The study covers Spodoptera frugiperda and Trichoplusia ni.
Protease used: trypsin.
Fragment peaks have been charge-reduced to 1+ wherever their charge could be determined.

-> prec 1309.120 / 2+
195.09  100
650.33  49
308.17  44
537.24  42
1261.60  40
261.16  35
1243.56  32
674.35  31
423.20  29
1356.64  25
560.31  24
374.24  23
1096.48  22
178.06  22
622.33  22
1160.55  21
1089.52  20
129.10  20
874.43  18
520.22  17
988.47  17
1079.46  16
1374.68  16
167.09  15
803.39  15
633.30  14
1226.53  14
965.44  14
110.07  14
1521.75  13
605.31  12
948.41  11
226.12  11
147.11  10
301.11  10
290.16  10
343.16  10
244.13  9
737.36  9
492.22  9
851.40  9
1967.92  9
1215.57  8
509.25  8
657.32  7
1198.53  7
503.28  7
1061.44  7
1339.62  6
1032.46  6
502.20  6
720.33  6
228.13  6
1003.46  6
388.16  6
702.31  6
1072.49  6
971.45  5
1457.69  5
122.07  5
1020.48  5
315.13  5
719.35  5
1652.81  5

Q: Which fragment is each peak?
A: y1+ +K 147.11; y2+ +N 261.16; y3+ +L 374.24; y4+ +E 503.28; y5+ +G 560.31; y6+ +N 674.35; y7+ +E 803.39; y8+ +A 874.43; y9+ +N 988.47; y10+ +T 1089.52; y11+ +A 1160.55; y12+ +T 1261.60; y13+ +I 1374.68; y14+ +F 1521.75; y15+ +M 1652.81; y18+ +SNN 1967.92; b2+ +GH 195.09; b3+ +L 308.17; b4+ +D 423.20; b5+ +N 537.24; b6+ +I 650.33; b7+ +S 737.36; b8+ +N 851.40; b9+ +N 965.44; b10+ +M 1096.48; b11+ +F 1243.56; b12+ +I 1356.64; b13+ +T 1457.69; y1-H2O+ 129.10; y2-NH3+ 244.13; y6-NH3+ 657.32; y9-NH3+ 971.45; y10-NH3+ 1072.49; b3-H2O+ 290.16; b5-NH3+ 520.22; b6-NH3+ 633.30; b7-H2O+ 719.35; b7-NH3+ 720.33; b9-NH3+ 948.41; b10-NH3+ 1079.46; b11-NH3+ 1226.53; b12-NH3+ 1339.62; a2+ 167.09; a6+ 622.33; internal-NI 228.13; internal-ENG 301.11; internal-LDN 343.16; imm. H 110.07

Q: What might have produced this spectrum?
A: GHLDNISNNMFITATNAENGELNK
Conf.: very high, 99%

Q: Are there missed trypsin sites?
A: None.